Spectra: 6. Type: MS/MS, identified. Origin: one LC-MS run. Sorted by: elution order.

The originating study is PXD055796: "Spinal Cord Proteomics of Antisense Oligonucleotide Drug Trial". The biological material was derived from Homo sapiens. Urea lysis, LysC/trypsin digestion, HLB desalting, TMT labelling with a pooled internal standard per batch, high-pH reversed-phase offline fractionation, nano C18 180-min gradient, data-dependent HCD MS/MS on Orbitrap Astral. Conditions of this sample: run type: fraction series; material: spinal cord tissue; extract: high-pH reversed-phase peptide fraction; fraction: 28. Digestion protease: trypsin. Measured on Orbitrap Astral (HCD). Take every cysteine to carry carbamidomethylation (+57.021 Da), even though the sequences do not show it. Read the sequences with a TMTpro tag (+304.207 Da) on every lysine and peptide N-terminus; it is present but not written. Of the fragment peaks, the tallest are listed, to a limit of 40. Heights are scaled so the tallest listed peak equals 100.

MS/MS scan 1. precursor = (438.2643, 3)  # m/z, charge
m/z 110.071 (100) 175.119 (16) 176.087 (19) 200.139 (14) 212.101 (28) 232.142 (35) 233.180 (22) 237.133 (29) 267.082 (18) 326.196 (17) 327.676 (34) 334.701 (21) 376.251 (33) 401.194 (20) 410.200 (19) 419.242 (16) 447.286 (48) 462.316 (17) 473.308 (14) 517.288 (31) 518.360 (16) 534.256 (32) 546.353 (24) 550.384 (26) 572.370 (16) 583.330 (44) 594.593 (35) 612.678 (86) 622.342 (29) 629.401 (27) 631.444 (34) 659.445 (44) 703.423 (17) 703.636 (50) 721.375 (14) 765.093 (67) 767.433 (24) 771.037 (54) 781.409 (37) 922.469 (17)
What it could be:
1) AAVLHVWGR: 99%
Precursor error: -1.9 ppm
Cleavages seen: 7 of 8
Matched peaks:
110.071  imm H
175.119  y1
232.142  y2
327.676  y5 2+
376.251  b1
401.194  y3-NH3
447.286  b2
517.288  y4
518.360  a3
546.353  b3
631.444  a4
659.445  b4
767.433  y6

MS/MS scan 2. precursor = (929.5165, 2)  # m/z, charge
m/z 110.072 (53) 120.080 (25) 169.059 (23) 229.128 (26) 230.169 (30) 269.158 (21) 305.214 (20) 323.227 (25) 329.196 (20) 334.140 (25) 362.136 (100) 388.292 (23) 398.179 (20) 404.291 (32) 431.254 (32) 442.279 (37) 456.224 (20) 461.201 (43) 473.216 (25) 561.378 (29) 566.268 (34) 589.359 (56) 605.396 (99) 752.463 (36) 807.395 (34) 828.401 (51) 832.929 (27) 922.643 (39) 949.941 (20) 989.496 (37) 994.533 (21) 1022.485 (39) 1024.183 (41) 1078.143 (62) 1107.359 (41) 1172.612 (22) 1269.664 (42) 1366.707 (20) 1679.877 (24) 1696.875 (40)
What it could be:
1) GVQPPNFSWVLPGR: 90%
Precursor error: -2.0 ppm
Cleavages seen: 4 of 13
Matched peaks:
120.080  imm F
305.214  tag ion
329.196  y3
442.279  y4
589.359  b3
1172.612  y10
1269.664  y11

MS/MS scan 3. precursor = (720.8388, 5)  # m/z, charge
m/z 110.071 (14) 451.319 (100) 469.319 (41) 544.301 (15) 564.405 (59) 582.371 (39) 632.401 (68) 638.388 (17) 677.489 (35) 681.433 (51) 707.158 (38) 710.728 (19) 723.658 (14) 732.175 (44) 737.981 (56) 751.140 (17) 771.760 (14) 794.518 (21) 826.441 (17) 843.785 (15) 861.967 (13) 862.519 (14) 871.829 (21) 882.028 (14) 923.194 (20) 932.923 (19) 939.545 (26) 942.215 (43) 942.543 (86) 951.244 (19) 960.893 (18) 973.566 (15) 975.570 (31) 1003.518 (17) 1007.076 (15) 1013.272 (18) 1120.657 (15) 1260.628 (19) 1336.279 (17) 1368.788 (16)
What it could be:
1) LSKPEVVIIHDAVRPFVEEGVLLK: 90%
Precursor error: -1.7 ppm
Cleavages seen: 10 of 23
Matched peaks:
110.071  imm H
451.319  y1
469.319  b3 2+
564.405  y2
582.371  b5 2+
677.489  y3
681.433  b7 2+
737.981  b8 2+
794.518  b9 2+
923.194  b19 3+
942.215  b20 3+
942.543  b20 3+ isotope
1007.076  y15 2+

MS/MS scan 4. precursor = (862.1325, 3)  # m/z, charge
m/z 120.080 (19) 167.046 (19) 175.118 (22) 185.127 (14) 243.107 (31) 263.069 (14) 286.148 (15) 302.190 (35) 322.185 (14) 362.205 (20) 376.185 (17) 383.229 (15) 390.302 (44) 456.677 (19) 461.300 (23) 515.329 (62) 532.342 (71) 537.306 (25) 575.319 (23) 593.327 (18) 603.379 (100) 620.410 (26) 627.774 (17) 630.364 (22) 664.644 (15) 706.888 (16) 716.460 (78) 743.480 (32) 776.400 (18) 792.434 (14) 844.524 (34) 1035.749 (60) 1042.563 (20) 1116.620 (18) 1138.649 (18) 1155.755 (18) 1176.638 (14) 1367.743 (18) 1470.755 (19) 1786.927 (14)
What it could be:
1) GVAALQNNFFITNLM(ox)DVLQR: 90%
Precursor error: -1.8 ppm
Cleavages seen: 8 of 19
Matched peaks:
120.080  imm F
175.118  y1
185.127  internal AL
243.107  internal QN
263.069  internal M(ox)D
286.148  y2-NH3
362.205  internal FIT
461.300  b2
515.329  y4
532.342  b3
603.379  b4
630.364  y5
716.460  b5
844.524  b6

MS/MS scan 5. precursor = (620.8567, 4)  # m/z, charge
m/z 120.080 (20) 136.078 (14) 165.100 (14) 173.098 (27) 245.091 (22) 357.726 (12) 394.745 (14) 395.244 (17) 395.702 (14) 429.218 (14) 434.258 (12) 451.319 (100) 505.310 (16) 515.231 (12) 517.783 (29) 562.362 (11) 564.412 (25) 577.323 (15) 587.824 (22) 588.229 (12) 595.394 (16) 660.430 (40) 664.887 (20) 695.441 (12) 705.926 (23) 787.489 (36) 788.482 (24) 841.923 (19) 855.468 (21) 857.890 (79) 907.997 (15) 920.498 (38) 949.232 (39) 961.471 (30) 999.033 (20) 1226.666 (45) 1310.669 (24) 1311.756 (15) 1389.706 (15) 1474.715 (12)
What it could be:
1) ELLQLADALGPSICMLK: 90%
Precursor error: -2.5 ppm
Cleavages seen: 7 of 16
Matched peaks:
434.258  b1
451.319  y1
564.412  y2
660.430  b3
695.441  y3
788.482  b4
855.468  y4
1311.756  b10-NH3

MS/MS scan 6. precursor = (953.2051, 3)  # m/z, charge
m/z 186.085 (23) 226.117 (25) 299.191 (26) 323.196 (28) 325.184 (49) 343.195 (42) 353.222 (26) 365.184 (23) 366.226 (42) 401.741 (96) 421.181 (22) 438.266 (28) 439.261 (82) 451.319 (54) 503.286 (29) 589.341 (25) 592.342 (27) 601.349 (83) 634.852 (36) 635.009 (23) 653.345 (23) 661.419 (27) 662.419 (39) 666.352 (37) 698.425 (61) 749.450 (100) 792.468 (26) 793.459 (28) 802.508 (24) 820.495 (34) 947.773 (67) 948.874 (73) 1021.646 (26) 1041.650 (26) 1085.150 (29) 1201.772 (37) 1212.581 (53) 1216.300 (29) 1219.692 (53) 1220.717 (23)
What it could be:
1) LMISAGQLTLPMEAGLVEFTK: 90%
Precursor error: -1.9 ppm
Cleavages seen: 5 of 20
Matched peaks:
451.319  y1
662.419  b3
749.450  b4
820.495  b5
1219.692  b9